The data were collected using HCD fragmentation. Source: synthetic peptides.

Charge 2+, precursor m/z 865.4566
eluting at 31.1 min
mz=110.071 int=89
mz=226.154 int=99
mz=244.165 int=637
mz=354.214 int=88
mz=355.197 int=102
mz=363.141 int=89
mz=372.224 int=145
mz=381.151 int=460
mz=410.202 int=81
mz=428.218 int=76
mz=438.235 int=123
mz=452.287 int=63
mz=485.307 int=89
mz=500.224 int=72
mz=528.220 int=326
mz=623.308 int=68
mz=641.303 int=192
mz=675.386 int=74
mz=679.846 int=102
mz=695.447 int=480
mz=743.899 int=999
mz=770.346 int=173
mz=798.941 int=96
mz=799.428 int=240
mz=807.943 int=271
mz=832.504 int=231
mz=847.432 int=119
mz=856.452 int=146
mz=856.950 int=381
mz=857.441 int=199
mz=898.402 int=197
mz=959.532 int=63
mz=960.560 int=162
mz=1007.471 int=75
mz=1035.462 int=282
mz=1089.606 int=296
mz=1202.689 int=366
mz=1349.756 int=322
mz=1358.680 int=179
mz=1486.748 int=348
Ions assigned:
mz,ion
244.165,y2 +PK
372.224,y3 +Q
485.307,y4 +L
695.447,y6 +PL
832.504,y7 +H
960.560,y8 +Q
1089.606,y9 +E
1202.689,y10 +L
1349.756,y11 +F
675.386,y11++
807.943,y13++ +QH
381.151,b3 +DQH
528.220,b4 +F
641.303,b5 +L
770.346,b6 +E
898.402,b7 +Q
1035.462,b8 +H
623.308,b10++ +PL
1358.680,b11 +L
679.846,b11++
1486.748,b12 +Q
226.154,y2-H2O
354.214,y3-H2O
355.197,y3-NH3
798.941,y13-H2O++
799.428,y13-NH3++
363.141,b3-H2O
500.224,a4
1007.471,a8
856.452,prec-H2O++
452.287,PLLQ internal
110.071,imm(H)
Shortlist: {"DQHFLEQHPLLQPK": 0.99}
Mods: none
Error: +2.2 ppm
Share of listed intensity explained: 76%
Observed mass: 1728.899 Da
Order not shown by the fragments: Q2-H3, P9-L10, P13-K14